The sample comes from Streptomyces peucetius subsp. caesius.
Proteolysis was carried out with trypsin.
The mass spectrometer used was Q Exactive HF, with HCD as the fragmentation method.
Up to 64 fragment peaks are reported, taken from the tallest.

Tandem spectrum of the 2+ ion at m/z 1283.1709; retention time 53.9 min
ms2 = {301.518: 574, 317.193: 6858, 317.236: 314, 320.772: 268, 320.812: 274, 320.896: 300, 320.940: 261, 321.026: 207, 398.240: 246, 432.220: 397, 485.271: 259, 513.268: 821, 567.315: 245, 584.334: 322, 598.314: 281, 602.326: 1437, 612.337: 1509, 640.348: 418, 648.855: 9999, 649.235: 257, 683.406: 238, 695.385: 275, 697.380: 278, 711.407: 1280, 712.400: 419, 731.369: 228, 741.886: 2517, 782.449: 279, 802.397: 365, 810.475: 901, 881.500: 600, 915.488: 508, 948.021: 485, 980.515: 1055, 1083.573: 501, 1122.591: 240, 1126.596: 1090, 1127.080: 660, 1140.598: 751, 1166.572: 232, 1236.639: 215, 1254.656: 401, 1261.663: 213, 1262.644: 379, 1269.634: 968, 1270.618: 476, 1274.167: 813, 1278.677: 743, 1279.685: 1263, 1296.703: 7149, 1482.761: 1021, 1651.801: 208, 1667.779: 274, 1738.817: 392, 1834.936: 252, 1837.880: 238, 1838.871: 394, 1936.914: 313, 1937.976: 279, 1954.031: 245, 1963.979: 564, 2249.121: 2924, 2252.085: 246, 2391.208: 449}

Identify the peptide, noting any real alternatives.
LAEAGAVVVASDADPQRLAEAVDAAR
Assignment confidence: 99%

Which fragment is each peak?
1296.703 [y(12)], 317.193 [y(3)], 2249.121 [b(23)], 741.886 [y(14)^2], 612.337 [b(7)], 602.326 [y(6)], 711.407 [b(8)], 1279.685 [y(12)-17], 1126.596 [y(23)^2], 1482.761 [y(14)], 1269.634 [b(14)], 810.475 [b(9)], 513.268 [b(6)], 1274.167 [prec-18^2], 1278.677 [y(12)-18], 881.500 [b(10)], 1963.979 [b(20)], 915.488 [y(9)], 1083.573 [b(12)], 2391.208 [b(25)], 432.220 [y(4)], 1838.871 [y(18)-17+i], 1738.817 [y(17)-17], 802.397 [y(8)], 695.385 [PQRLAE internal], 1667.779 [y(16)-17], 485.271 [a(6)], 1834.936 [b(19)], 1954.031 [y(19)], 683.406 [a(8)], 1837.880 [y(18)-17], 731.369 [y(7)]